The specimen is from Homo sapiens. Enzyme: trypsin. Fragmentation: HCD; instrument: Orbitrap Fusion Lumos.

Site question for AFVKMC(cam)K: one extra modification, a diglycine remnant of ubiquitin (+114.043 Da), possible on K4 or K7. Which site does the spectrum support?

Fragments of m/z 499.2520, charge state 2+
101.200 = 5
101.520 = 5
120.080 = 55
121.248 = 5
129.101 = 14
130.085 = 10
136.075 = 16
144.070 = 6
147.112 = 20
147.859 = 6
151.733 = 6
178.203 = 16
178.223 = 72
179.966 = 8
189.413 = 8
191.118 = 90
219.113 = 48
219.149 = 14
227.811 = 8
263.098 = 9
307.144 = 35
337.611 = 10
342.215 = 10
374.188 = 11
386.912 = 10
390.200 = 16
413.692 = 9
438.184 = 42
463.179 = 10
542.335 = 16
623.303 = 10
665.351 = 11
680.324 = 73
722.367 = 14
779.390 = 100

Fits K4, not K7: y1 at 147.112, y2 at 307.144 and y3 at 438.184. The site turns out to be K4: AFVK(gg)MC(cam)K.

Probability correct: 0.99
Fragment annotation: {"y1": 147.11, "y2": 307.14, "y3": 438.18, "y4": 680.32, "y5": 779.39, "y5++": 390.20, "b2": 219.11, "y1-H2O": 129.10, "y1-NH3": 130.09, "a2": 191.12, "internal-VK(gg)": 342.22, "internal-K(gg)M": 374.19, "immonium F": 120.08}